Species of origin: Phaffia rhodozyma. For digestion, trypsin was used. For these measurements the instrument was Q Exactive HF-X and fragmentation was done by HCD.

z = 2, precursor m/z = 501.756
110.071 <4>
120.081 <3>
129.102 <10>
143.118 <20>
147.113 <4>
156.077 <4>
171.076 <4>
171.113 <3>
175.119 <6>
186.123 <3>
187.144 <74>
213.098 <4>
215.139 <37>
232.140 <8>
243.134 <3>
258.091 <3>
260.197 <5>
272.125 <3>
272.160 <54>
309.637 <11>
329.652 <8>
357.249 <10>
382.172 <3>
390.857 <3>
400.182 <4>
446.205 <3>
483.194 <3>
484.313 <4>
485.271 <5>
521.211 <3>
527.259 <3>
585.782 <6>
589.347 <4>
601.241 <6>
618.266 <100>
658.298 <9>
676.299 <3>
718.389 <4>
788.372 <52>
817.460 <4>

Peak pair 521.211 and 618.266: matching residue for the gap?
The match is proline (P): gap 97.055, residue mass 97.053.

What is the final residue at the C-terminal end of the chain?
Arginine (R)

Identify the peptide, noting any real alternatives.
TLGIPC(cam)EGR - 99%

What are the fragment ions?
mz,ion
618.266,y5
187.144,a2
272.160,b3
788.372,y7
215.139,b2
143.118,internal-LG-CO
309.637,y5(2+)
232.140,y2
175.119,y1
601.241,y5-NH3
258.091,internal-PC(cam)
171.113,internal-LG
521.211,y4

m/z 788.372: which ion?
The signal at m/z 788.372 is annotated y7: the last 7 residues (GIPCEGR), charge 1+.

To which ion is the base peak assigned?
The m/z 618.266 peak is y5, meaning the last 5 residues (PCEGR), charge 1+.